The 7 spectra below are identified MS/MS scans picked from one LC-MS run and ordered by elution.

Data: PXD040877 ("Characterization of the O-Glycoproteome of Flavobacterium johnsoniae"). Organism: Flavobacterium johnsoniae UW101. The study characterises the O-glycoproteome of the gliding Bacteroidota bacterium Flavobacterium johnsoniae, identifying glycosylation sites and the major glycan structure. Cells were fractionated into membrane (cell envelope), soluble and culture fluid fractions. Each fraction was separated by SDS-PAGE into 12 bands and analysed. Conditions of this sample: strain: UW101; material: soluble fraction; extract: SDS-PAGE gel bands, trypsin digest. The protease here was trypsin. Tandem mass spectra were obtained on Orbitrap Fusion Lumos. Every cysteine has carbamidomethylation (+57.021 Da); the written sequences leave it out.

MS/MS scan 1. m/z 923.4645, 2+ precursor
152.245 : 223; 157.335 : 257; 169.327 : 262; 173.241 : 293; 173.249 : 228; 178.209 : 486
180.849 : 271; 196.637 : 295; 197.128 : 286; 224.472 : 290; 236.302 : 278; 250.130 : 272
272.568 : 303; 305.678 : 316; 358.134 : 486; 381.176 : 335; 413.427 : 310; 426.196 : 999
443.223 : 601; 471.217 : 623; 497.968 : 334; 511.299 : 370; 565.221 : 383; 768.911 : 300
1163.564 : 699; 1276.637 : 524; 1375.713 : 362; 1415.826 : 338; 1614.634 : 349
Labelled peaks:
* 511.30 = y4
* 1163.56 = y10
* 1276.64 = y11 +I
* 1375.71 = y12 +V
* 358.13 = b4
* 471.22 = b5 +I
* 443.22 = a5
Peptide matches:
* AGDNIVITTETGYHINK (confidence 90%)
Calculated monoisotopic mass: 1844.9268 Da
Bond coverage: 5 of 16
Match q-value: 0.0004
Source protein: Hypothetical lipoprotein (Fjoh_2152, A5FHY2)
Neutral mass: 1844.914 Da

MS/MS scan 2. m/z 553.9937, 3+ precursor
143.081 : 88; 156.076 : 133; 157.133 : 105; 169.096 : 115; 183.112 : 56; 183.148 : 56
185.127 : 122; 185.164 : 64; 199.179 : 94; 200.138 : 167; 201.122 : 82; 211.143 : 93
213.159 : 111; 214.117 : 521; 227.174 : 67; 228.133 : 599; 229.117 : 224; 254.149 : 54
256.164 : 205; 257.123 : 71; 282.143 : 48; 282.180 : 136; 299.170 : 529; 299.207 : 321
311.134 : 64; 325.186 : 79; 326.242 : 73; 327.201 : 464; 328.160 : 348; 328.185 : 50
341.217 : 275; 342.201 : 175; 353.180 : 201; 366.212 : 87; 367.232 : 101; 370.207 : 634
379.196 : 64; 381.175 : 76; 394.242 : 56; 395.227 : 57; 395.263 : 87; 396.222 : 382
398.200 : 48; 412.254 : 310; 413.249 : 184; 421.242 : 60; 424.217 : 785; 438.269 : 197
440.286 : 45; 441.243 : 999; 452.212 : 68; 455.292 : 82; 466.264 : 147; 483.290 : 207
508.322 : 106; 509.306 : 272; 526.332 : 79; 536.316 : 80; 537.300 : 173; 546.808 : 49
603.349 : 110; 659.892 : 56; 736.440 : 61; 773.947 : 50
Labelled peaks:
* 156.08 = y1 +H
* 366.21 = y3 +PL
* 736.44 = y6 +NKK
* 546.81 = y9 2+ +ENI
* 603.35 = y10 2+ +I
* 659.89 = y11 2+ +I
* 773.95 = y13 2+ +DL
* 229.12 = b2 +ID
* 342.20 = b3 +L
* 201.12 = a2
Peptide matches:
* IDLIIENINKKPLH (confidence 90%)
Calculated monoisotopic mass: 1658.9719 Da
Bond coverage: 8 of 13
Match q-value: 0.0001
Source protein: Adenylate kinase and related kinase-like protein (Fjoh_3248, A5FEV5)
Neutral mass: 1658.959 Da

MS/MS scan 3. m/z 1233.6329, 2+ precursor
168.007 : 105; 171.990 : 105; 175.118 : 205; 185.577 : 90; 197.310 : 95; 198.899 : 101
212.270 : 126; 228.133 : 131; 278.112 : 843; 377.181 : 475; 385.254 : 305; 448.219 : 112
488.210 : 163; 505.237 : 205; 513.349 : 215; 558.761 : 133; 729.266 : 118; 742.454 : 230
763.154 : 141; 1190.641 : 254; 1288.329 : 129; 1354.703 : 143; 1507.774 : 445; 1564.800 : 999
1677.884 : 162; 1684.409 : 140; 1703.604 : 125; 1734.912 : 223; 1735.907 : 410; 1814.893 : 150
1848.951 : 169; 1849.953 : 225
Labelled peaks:
* 175.12 = y1 +R
* 385.25 = y3 +PI
* 513.35 = y4 +K
* 742.45 = y6 +QT
* 1190.64 = y10
* 1507.77 = y13 +PGY
* 1564.80 = y14 +G
* 1677.88 = y15 +I
* 1734.91 = y16 +G
* 1848.95 = y17 +N
* 278.11 = b2 +YN
* 377.18 = b3 +V
* 505.24 = b4 +Q
* 488.21 = b4-NH3
* 228.13 = int VQ
* 1735.91 = y16 M+1
* 1849.95 = y17 M+1
Peptide matches:
* YNVQINGIGPGYFATEQTKPIR (confidence 99%)
Calculated monoisotopic mass: 2465.2703 Da
Bond coverage: 13 of 21
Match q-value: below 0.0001
Source protein: Short-chain dehydrogenase/reductase SDR (Fjoh_4263, A5FC04)
Neutral mass: 2465.251 Da

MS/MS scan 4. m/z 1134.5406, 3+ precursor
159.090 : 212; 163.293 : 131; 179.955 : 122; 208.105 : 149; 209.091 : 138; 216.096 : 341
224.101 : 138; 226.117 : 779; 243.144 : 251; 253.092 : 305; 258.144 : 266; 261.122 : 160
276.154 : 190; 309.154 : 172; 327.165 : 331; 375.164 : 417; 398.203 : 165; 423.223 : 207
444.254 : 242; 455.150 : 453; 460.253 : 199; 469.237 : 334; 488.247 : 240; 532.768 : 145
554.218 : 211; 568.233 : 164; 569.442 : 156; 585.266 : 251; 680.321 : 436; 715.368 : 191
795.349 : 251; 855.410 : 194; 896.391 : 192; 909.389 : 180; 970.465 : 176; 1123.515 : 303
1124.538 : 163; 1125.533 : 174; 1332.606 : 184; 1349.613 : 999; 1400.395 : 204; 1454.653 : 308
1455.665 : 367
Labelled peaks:
* 276.15 = y2 +EK
* 423.22 = y3 +F
* 680.32 = y5 +EQ
* 795.35 = y6 +D
* 896.39 = y7 +T
* 1123.52 = y10 +GGL
* 1349.61 = y12 +PE
* 970.47 = b17 2+
* 258.14 = y2-H2O
* 1332.61 = y12-NH3
* 226.12 = b3-H2O
* 469.24 = b5-NH3
* 216.10 = int TN
* 243.14 = int NK
* 253.09 = int DH
* 261.12 = int PY
* 375.16 = int PYN
* 455.15 = int SDHD
* 488.25 = int PYNI
* 159.09 = W immonium
Peptide matches:
* AATNKPYNINLWVSDHDIPEGGLTDEQFEK (confidence 90%)
Calculated monoisotopic mass: 3400.6212 Da
Bond coverage: 8 of 29
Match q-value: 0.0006
Source protein: Propionate 3-nitronate monooxygenase (Fjoh_3992, A5FCS2)
Neutral mass: 3400.600 Da

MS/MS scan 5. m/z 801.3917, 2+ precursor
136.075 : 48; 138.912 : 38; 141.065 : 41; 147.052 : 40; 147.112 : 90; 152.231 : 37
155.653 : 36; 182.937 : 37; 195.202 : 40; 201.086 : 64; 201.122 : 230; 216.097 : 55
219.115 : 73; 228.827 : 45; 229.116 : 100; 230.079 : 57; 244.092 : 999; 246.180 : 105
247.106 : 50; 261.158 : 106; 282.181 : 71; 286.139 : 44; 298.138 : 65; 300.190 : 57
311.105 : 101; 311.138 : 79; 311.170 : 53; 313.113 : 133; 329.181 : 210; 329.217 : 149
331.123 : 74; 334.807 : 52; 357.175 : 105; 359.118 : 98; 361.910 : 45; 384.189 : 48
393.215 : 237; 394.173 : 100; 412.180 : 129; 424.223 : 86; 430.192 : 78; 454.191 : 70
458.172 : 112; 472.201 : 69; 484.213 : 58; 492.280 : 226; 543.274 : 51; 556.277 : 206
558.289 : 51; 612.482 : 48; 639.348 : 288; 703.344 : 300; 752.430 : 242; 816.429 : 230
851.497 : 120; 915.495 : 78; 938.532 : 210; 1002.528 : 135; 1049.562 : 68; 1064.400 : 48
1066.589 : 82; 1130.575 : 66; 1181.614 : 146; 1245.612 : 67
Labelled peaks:
* 147.11 = y1 +K
* 246.18 = y2 +V
* 393.22 = y3 +M(+15.99)
* 556.28 = y4 +Y
* 703.34 = y5 +F
* 816.43 = y6 +I
* 915.50 = y7 +V
* 1002.53 = y8 +S
* 1245.61 = y10 +DQ
* 244.09 = b3 +AGD
* 357.18 = b4 +I
* 472.20 = b5 +D
* 329.22 = y3-CH4SO
* 492.28 = y4-CH4SO
* 639.35 = y5-CH4SO
* 752.43 = y6-CH4SO
* 851.50 = y7-CH4SO
* 938.53 = y8-CH4SO
* 1066.59 = y9-CH4SO
* 1181.61 = y10-CH4SO
* 454.19 = b5-H2O
* 216.10 = a3
* 329.18 = a4
* 282.18 = int SVI-H2O
* 286.14 = int GDI
* 300.19 = int SVI
* 313.11 = int DQS-H2O
* 331.12 = int DQS
* 424.22 = int IFY
* 430.19 = int DQSV
* 458.17 = int FYM(+15.99)
* 136.08 = Y immonium
Peptide matches:
* AGDIDQSVIFYM(+15.99)VK (confidence 99%)
Calculated monoisotopic mass: 1600.7807 Da
Bond coverage: 11 of 13
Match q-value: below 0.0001
Source protein: Acetate kinase (ackA, A5FE24)
Neutral mass: 1600.769 Da

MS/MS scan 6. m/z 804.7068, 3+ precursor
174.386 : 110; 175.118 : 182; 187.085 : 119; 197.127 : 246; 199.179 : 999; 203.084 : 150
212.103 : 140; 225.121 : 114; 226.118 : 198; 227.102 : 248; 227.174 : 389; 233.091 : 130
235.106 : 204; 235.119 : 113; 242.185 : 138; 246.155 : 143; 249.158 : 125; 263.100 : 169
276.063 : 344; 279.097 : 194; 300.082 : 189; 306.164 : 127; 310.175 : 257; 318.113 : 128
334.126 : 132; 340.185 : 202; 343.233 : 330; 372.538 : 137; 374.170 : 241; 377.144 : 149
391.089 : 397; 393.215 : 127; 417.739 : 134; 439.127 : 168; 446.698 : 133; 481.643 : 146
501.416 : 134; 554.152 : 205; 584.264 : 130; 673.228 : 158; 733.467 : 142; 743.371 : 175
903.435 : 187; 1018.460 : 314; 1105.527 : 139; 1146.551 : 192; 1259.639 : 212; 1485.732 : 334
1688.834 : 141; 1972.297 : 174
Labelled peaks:
* 310.18 = y2 +YK
* 903.44 = y7
* 1018.46 = y8 +D
* 1146.55 = y9 +K
* 1259.64 = y10 +L
* 1485.73 = y12 +PE
* 743.37 = y12 2+
* 227.17 = b2 +LL
* 199.18 = a2
* 340.19 = int PEL
* 374.17 = int FPE
* 391.09 = int DCD
* 439.13 = int YDC
* 554.15 = int YDCD
Peptide matches:
* LLYDCDFPELKDFFNNAYK (confidence 90%)
Calculated monoisotopic mass: 2411.1144 Da
Bond coverage: 7 of 18
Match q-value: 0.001
Source protein: HEAT repeat domain-containing protein (Fjoh_2446, A5FH44)
Neutral mass: 2411.099 Da

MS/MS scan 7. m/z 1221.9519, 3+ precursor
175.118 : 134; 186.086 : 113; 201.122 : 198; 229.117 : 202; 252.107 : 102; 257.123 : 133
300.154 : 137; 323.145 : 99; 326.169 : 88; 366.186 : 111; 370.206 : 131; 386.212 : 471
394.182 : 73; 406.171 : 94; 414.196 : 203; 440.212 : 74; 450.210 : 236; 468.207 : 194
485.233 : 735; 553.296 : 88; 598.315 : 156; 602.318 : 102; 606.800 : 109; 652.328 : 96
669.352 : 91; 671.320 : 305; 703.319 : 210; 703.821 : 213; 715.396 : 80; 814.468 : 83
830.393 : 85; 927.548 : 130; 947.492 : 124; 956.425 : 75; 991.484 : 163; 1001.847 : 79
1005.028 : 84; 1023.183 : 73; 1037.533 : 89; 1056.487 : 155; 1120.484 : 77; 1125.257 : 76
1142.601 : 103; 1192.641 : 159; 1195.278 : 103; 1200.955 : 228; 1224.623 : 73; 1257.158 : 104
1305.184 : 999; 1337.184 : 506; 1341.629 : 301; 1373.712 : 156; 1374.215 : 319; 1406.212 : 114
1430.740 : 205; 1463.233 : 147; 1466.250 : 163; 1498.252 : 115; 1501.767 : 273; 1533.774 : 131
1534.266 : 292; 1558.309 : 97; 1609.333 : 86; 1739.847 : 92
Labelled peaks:
* 175.12 = y1 +R
* 450.21 = y3 +M(+15.99)Q
* 1120.48 = y9
* 703.32 = y11 2+ +ER
* 1337.18 = y22 2+
* 1498.25 = y25 2+ +ANH
* 1533.77 = y26 2+ +A
* 229.12 = b2 +DI
* 300.15 = b3 +A
* 414.20 = b4 +N
* 485.23 = b5 +A
* 598.32 = b6 +I
* 669.35 = b7 +A
* 991.48 = b10 +ANH
* 386.21 = y3-CH4SO
* 830.39 = y7-CH4SO
* 1056.49 = y9-CH4SO
* 1341.63 = y11-CH4SO
* 671.32 = y11-CH4SO 2+
* 1305.18 = y22-CH4SO 2+
* 1466.25 = y25-CH4SO 2+
* 1501.77 = y26-CH4SO 2+
* 468.21 = b5-NH3
* 652.33 = b7-NH3
* 201.12 = a2
* 257.12 = int ANA
* 323.15 = int ANH
* 326.17 = int PEV
* 370.21 = int IANA
* 394.18 = int AANH
* 602.32 = int PEVYL
* 715.40 = int PEVYLI
* 703.82 = y11 2+ M+1
* 1534.27 = y26 2+ M+1
Peptide matches:
* DIANAIAANHPEVYLIVLLIDERPEEVTDM(+15.99)QR (confidence 90%)
Calculated monoisotopic mass: 3662.8614 Da
Bond coverage: 11 of 31
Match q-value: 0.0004
Source protein: Transcription termination factor Rho (rho, A5FAW0)
Neutral mass: 3662.834 Da